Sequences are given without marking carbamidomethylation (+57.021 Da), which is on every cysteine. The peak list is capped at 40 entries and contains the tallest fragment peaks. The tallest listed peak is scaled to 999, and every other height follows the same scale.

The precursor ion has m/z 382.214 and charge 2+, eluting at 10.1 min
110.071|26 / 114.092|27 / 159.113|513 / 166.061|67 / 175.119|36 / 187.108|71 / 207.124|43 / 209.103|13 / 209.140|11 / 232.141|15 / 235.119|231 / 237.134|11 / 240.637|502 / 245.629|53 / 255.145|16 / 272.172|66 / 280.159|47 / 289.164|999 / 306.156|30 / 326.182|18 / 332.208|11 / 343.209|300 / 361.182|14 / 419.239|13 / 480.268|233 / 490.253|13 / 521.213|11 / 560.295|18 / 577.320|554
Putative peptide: SVPHAPR [0.99]
PTMs: none
Monoisotopic mass: 762.4137 Da
Share of listed intensity explained: 93%
Bond coverage: 5 of 6
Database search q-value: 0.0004
Measured neutral mass: 762.413 Da
Residues whose order the peaks leave open: S1-V2
Fragment ions: 110.071 [imm(H)], 159.113 [a(2)], 175.119 [y(1)], 187.108 [b(2)], 207.124 [internal PH-CO], 209.103 [internal HA], 235.119 [internal PH], 240.637 [y(4)++], 255.145 [y(2)-NH3], 272.172 [y(2)], 289.164 [y(5)++], 306.156 [internal PHA], 326.182 [y(3)-NH3], 343.209 [y(3)], 480.268 [y(4)], 560.295 [y(5)-NH3], 577.320 [y(5)]

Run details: The sample derives from Phaffia rhodozyma. Experimental condition: strain: CBS 6938; genotype: wild type; material: cells; time: 12 h culture; extract: K-ε-GG ubiquitin remnant peptide enrichment. The protein sample was treated with trypsin for digestion. Acquisition: HCD on Q Exactive HF-X.